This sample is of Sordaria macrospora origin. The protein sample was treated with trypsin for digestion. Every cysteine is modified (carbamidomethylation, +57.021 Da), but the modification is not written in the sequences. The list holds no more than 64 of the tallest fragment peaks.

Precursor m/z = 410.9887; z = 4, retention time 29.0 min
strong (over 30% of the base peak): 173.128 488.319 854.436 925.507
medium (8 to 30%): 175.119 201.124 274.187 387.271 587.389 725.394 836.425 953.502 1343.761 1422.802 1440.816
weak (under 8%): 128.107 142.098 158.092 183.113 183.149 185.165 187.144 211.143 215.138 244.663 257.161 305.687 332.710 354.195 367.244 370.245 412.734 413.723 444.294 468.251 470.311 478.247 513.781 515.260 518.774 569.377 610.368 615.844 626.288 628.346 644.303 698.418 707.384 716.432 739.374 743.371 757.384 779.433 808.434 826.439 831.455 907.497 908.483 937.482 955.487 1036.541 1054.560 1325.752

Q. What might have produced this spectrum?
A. SIPIRKDDEVTIVR
Certainty: 99%

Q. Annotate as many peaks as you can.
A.
ion	m/z
y1-NH3	158.092
a2	173.128
y1	175.119
b2-H2O	183.113
IP-CO internal	183.149
TI-CO internal	187.144
b2	201.124
IP internal	211.143
TI internal	215.138
y4++	244.663
y2-NH3	257.161
y2	274.187
PIR internal	367.244
y3-NH3	370.245
y3	387.271
y4-H2O	470.311
y4	488.319
RKDD internal	515.260
b9-H2O++	518.774
y5-H2O	569.377
y5	587.389
PIRKD internal	610.368
y10++	615.844
y6-H2O	698.418
y6	716.432
b13-NH3++	725.394
y7	831.455
b8-H2O	907.497
b8-NH3	908.483
b8	925.507
b9-H2O	1036.541
b9	1054.560
y11-H2O	1325.752
y11	1343.761
y12-H2O	1422.802
y12	1440.816

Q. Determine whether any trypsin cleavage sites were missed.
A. Yes; the enzyme missed 2, after R5 and K6.

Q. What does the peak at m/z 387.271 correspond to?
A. m/z 387.271 corresponds to y3, i.e. the last 3 residues (IVR), charge 1+.